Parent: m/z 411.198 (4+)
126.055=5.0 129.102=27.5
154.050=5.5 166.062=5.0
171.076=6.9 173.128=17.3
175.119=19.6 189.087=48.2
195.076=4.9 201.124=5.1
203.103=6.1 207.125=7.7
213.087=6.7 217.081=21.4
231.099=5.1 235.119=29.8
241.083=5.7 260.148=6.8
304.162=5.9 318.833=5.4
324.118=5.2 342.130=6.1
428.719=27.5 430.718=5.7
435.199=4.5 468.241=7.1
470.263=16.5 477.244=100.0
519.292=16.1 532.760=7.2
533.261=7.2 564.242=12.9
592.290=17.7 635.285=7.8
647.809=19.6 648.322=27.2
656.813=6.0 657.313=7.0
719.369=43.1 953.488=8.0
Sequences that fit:
1) LSEETEPHAESKER - very high, 99%
Bond coverage: 9 of 13
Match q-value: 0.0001
Neutral mass: 1640.763 Da
Fragment ions:
m/z 175.119: y1
m/z 304.162: y2
m/z 519.292: y4
m/z 260.148: y4(2+)
m/z 719.369: y6
m/z 428.719: y7(2+)
m/z 953.488: y8
m/z 477.244: y8(2+)
m/z 592.290: y10(2+)
m/z 656.813: y11(2+)
m/z 201.124: b2
m/z 468.241: y8-H2O(2+)
m/z 532.760: y9-H2O(2+)
m/z 647.809: y11-H2O(2+)
m/z 173.128: a2
m/z 189.087: int(SE-CO)
m/z 203.103: int(ET-CO)
m/z 207.125: int(PH-CO)
m/z 213.087: int(ET-H2O)
m/z 217.081: int(SE)
m/z 231.099: int(ET)
m/z 235.119: int(PH)
m/z 435.199: int(EPHA)
m/z 533.261: y9-H2O(2+) 13C
m/z 657.313: y11(2+) 13C

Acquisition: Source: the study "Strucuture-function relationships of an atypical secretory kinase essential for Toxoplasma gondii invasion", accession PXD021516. Source organism: Toxoplasma gondii GT1. For digestion, trypsin was used. Analysis was carried out on Q Exactive Plus.